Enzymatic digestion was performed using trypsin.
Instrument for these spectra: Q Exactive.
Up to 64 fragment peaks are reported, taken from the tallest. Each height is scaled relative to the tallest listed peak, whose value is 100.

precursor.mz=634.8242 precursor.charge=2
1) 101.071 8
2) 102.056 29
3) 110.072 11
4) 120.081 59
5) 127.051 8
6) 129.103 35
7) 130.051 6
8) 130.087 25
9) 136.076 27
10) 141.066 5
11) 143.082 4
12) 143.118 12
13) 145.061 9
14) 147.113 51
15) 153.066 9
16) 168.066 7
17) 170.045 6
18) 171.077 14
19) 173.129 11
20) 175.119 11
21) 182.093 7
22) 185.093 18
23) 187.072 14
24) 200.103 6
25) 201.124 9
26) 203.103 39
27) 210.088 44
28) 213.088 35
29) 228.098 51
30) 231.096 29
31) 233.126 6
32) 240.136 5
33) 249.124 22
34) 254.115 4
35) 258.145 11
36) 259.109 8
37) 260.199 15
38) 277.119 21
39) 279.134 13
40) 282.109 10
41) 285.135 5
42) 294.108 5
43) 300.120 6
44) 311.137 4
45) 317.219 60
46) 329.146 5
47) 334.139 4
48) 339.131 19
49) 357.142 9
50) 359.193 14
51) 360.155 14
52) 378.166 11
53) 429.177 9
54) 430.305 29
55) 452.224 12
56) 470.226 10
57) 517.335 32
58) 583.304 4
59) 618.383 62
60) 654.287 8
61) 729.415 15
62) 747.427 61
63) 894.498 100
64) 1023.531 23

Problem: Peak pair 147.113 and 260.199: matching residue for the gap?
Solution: The difference is 113.086, which corresponds to leucine or isoleucine (L/I), residue mass 113.084.

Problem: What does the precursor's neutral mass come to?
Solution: First m/z − 1.00728, then × 2: 1267.634 Da.

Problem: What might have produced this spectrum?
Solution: GSTEFETSLGIK
Confidence in the match: 0.99
Alternatives: none

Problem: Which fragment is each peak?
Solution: {"102.056": "Imm-E", "120.081": "Imm-F", "127.051": "b2-H2O+", "129.103": "y1-H2O+", "130.087": "y1-NH3+", "145.061": "b2+", "147.113": "y1+", "173.129": "internal SL-CO", "201.124": "internal SL", "228.098": "b3-H2O+", "240.136": "internal SLG-H2O", "249.124": "internal EF-CO", "258.145": "internal SLG", "259.109": "internal EF-H2O", "260.199": "y2+", "277.119": "internal EF", "317.219": "y3+", "357.142": "b4-H2O+", "359.193": "internal TSLG", "360.155": "internal TEF-H2O", "378.166": "internal TEF", "430.305": "y4+", "517.335": "y5+", "618.383": "y6+", "729.415": "y7-H2O+", "747.427": "y7+", "894.498": "y8+", "1023.531": "y9+"}

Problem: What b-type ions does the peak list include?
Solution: b2.

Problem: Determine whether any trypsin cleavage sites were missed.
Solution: Zero.